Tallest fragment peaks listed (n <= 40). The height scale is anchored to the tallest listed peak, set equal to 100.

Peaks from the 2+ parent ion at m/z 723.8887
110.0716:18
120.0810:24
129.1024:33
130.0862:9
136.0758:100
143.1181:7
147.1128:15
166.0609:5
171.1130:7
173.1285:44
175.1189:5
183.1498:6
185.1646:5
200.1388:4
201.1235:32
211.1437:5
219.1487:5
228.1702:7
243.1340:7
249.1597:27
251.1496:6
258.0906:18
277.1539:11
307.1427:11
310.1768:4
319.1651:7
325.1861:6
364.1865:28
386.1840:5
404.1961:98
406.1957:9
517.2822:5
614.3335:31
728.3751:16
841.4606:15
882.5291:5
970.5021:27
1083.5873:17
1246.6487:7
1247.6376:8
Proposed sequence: SLYIELNPLPC[Carbamidomethyl]K
Certainty: very strong
Lower-ranked matches: none
Elemental formula: C66H107N15O19S; Calculated mass: 1445.7588 Da; Bond coverage: 10 of 11; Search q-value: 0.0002; Observed mass: 1445.763 Da; Stretches of unproven order: S1-L2
Fragment matches: y1 at 147.1128, y2 at 307.1427, y3 at 404.1961, y4 at 517.2822, y5 at 614.3335, y6 at 728.3751, y7 at 841.4606, y8 at 970.5021, y9 at 1083.5873, y10 at 1246.6487, b2 at 201.1235, b3 at 364.1865, y1-H2O at 129.1024, y1-NH3 at 130.0862, y3-H2O at 386.1840, a2 at 173.1285, internal-PL-CO at 183.1498, internal-PL at 211.1437, internal-IE at 243.1340, internal-LY-CO at 249.1597, internal-PC[Carbamidomethyl] at 258.0906, internal-LY at 277.1539, internal-LNP at 325.1861, internal-YIE at 406.1957, Y immonium at 136.0758

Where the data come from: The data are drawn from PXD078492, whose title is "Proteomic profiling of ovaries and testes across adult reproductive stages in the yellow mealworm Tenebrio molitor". The sample material stems from Tenebrio molitor. Proteolysis was carried out with trypsin. Note that the data were acquired on Q Exactive HF with HCD fragmentation.